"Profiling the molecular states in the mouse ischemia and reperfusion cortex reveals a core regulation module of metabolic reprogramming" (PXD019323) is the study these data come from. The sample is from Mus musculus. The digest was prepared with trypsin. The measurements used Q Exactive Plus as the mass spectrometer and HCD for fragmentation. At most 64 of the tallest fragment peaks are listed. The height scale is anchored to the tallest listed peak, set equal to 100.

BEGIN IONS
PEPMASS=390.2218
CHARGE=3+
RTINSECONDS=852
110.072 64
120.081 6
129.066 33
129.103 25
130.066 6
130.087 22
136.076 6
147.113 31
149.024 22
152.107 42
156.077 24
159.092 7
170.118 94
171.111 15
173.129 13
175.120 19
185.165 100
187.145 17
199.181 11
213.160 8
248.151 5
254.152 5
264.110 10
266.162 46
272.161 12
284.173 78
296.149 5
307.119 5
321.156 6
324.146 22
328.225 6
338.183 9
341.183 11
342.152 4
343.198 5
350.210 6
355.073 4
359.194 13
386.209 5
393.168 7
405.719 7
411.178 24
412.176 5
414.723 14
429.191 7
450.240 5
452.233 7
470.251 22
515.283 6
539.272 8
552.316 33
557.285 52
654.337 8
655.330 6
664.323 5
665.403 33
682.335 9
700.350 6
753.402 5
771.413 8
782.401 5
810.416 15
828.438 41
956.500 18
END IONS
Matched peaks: 147.113 = y1, 284.173 = y2, 470.251 = y3, 557.285 = y4, 771.413 = y5, 386.209 = y5^2+, 828.438 = y6, 414.723 = y6^2+, 450.240 = y7^2+, 956.500 = y8, 213.160 = b2, 350.210 = b7^2+, 129.103 = y1-H2O, 130.087 = y1-NH3, 266.162 = y2-H2O, 539.272 = y4-H2O, 753.402 = y5-H2O, 405.719 = y6-H2O^2+, 185.165 = a2, 129.066 = int GA, 171.111 = int IG, 272.161 = int GK(hib), 296.149 = int WH-CO, 324.146 = int WH, 341.183 = int GK(hib)S-H2O, 343.198 = int AGK(hib), 359.194 = int GK(hib)S, 393.168 = int SWH-H2O, 411.178 = int SWH, 110.072 = immonium H, 159.092 = immonium W
Match: VIGAGK(hib)SWHK
Confidence in the match: 90%
Formula: C54H85N15O14; Theoretical neutral mass: 1167.6400 Da; Precursor error: +3.0 ppm; Intensity explained: 61%; Protein match: Cysteine and glycine-rich protein 1 (Csrp1, P97315); Position in protein: 132-141; Organism: Mus musculus; Observed mass: 1167.644 Da; Stretches of unproven order: V1-I2